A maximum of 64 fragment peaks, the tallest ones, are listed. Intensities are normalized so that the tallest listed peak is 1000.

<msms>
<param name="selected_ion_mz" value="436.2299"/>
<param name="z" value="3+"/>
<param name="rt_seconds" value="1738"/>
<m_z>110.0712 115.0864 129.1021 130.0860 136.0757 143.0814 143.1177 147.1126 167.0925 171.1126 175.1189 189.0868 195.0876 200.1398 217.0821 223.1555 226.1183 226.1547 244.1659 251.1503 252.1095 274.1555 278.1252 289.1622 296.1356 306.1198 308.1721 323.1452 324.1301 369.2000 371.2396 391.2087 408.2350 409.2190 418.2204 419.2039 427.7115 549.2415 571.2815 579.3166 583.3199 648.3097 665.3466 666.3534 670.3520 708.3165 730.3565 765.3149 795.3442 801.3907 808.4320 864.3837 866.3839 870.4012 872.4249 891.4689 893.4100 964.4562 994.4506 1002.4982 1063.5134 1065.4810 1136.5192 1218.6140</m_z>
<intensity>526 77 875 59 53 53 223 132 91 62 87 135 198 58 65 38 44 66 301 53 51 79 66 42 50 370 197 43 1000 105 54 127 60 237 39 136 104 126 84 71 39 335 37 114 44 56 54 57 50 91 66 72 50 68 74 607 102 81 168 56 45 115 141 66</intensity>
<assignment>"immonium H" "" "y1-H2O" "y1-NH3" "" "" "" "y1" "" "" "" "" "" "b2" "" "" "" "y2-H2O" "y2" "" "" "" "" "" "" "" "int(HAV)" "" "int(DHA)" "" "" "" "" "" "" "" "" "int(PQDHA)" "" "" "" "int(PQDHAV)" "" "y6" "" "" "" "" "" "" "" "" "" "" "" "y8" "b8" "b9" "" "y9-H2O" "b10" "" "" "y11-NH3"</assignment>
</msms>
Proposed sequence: AKSEPQDHAVPK, very high, 99%
Elemental formula: C56H91N17O19 | Monoisotopic mass: 1305.6677 Da | Mass error: +0.1 ppm | Share of listed intensity explained: 54% | Cleavages seen: 7 of 11 | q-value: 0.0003
Probably mixed in: GIAAGAASHSDHGR (3+, m/z 436.21): b2 171.1126, y1 175.1189, y3 369.2000, y6 708.3165, y7 795.3442, y8 866.3839, y10 994.4506, y11 1065.4810, y12 1136.5192

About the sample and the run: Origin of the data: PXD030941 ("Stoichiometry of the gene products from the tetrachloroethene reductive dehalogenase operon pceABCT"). The peptides result from digestion with trypsin. Run on Orbitrap Exploris 480.